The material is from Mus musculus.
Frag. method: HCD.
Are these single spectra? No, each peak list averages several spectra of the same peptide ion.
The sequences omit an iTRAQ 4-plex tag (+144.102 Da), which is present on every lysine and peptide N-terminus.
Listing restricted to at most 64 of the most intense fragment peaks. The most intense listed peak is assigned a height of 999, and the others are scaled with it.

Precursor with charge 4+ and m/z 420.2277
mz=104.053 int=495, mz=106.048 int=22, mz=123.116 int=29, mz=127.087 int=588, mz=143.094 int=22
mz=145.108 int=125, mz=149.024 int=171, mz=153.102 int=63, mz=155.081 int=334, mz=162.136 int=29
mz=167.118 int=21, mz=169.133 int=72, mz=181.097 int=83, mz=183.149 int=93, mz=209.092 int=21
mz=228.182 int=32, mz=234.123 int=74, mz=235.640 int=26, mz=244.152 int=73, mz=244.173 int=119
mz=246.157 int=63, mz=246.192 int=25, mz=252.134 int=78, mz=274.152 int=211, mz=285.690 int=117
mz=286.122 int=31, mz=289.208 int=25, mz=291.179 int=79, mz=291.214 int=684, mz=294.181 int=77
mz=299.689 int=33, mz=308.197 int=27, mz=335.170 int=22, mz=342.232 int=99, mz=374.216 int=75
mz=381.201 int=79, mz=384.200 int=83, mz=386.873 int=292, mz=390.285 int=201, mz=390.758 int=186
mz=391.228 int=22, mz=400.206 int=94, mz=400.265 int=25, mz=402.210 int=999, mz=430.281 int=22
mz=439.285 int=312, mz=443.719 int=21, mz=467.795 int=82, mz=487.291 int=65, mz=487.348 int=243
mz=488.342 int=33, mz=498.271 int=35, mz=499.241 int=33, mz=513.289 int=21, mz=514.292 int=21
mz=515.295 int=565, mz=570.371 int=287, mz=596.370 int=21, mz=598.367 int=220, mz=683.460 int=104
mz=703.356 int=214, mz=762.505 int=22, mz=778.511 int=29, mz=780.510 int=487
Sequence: EQIMGPPIT[Phospho]PVK
Posterior probability: 0.99
Mods: phosphorylation on T9
Matched intensity: 77%
Cleavages seen: 8 of 11
Protein: Deoxynucleoside triphosphate triphosphohydrolase SAMHD1 (Samhd1, Q60710)
Taxon: Mus musculus
Order not fixed by the main ion series: M4-G5, I8-T9
Peak identities: y1 +K at 291.214; y2 +V at 390.285; y3 +P at 487.348; y3 2+ at 244.173; y5 2+ +IT[Phospho] at 391.228; b1 +E at 274.152; b2 +Q at 402.210; b3 +I at 515.295; b5 +MG at 703.356; y4-H3PO4 at 570.371; y4-H3PO4 2+ at 285.690; y5-H3PO4 at 683.460; y5-H3PO4 2+ at 342.232; y6-H3PO4 at 780.510; y6-H3PO4 2+ at 390.758; y7-H3PO4 2+ at 439.285; y8-H3PO4 2+ at 467.795; b2-H2O at 384.200; b3-NH3 at 498.271; a1 at 246.157; a2 at 374.216; a3 at 487.291; internal GP-CO at 127.087; internal GP at 155.081; internal GPP at 252.134; internal MGP at 286.122; internal PPI at 308.197; immonium M at 104.053; intact tag at 145.108